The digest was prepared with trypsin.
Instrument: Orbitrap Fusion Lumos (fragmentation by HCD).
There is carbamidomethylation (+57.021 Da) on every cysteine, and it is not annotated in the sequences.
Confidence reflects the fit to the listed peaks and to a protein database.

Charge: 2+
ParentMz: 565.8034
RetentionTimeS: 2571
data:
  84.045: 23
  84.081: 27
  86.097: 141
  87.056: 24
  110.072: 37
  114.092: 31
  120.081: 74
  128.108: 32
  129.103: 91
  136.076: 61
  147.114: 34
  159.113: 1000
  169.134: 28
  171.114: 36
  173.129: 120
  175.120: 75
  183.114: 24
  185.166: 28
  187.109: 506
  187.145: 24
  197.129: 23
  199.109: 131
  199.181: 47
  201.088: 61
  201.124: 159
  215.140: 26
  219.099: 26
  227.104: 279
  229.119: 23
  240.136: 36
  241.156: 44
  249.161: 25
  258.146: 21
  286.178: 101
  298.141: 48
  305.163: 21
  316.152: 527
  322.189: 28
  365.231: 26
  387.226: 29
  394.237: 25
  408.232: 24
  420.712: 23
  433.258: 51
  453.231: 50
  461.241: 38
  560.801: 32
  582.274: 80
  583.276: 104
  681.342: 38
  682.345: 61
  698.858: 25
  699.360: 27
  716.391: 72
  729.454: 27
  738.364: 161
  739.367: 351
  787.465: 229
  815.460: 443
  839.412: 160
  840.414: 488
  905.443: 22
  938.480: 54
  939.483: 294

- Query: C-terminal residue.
  Alanine, A.

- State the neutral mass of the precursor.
  Result 1129.592 Da; calc: (m/z − 1.00728) × 2.

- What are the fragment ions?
  imm E-H2O (84.045), imm L/I (86.097), imm Y (136.076), y2-H2O+ (201.088), y2+ (219.099), a2+ (249.161), y3-H2O+ (298.141), y3+ (316.152), b6++ (408.232), b3+ (433.258), b5-NH3+ (699.360), b5+ (716.391), a6+ (787.465), b6+ (815.460)

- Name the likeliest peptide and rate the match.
  LYRPWVPEA (confidence 95%)

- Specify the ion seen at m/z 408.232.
  For m/z 408.232, the assignment is b6++: the first 6 residues (LYRPWV), charge 2+.

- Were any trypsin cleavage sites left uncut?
  The peptide contains none.

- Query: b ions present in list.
  b3, b5 and b6.

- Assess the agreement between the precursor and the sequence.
  The error is +0.2 ppm, given a calculated m/z of 565.8033.